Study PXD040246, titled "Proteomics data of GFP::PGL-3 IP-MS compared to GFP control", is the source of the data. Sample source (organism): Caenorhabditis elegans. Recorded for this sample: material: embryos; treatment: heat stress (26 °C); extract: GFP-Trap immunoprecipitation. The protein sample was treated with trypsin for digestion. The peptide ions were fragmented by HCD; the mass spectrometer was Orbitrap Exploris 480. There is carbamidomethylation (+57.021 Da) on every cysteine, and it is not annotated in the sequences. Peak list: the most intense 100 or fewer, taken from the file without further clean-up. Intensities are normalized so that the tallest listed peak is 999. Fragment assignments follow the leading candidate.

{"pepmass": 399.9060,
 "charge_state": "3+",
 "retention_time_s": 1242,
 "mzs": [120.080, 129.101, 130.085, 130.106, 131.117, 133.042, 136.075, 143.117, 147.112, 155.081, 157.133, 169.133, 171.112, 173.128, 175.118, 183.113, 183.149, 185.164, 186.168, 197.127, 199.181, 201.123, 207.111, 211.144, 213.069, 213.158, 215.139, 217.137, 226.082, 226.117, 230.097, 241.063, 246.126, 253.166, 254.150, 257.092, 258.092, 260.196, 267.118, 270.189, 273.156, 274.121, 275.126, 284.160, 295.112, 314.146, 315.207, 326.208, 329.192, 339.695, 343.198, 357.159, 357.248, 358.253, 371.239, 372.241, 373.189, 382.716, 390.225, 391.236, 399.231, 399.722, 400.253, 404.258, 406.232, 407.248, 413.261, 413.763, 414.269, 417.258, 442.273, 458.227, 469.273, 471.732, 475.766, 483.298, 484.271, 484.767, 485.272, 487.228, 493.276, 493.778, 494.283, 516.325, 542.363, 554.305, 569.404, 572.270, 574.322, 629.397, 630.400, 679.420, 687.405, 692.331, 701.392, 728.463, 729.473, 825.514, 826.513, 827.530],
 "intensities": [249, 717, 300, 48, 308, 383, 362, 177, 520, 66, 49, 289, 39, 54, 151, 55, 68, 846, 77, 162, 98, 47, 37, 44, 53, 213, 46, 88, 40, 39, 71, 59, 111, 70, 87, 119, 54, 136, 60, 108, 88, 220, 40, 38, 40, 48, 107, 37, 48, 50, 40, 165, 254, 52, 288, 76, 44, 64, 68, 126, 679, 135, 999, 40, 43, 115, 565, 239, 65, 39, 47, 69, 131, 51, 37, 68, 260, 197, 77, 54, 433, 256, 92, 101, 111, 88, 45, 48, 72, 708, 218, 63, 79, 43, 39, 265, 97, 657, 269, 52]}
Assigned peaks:
129.101: y1-H2O
130.085: y1-NH3
130.106: y1-H2O+i
133.042: immonium C(cam)
147.112: y1
169.133: PV-CO internal
183.149: PI-CO internal
185.164: a2
186.168: a2+i
197.127: PV internal
211.144: PI internal
213.158: b2
230.097: CP-CO internal
246.126: LC-CO internal
258.092: CP internal
260.196: y2
273.156: SGK internal
274.121: LC internal
275.126: LC internal+i
284.160: PVS internal
357.159: CPV internal
357.248: y3
358.253: y3+i
373.189: b3
404.258: y8-H2O(2+)
413.261: y8(2+)
413.763: y8(2+)+i
414.269: y8(2+)+2i
469.273: PVSGK internal
484.271: y9-H2O(2+)
493.276: y9(2+)
493.778: y9(2+)+i
494.283: y9(2+)+2i
542.363: y5
629.397: y6
630.400: y6+i
728.463: y7
729.473: y7+i
825.514: y8
826.513: y8+i
Best match: VLCPVSGKPIK (prob. 99%)
Chemical formula: C54H96N14O14S
Mass error: +0.9 ppm
Species: Caenorhabditis elegans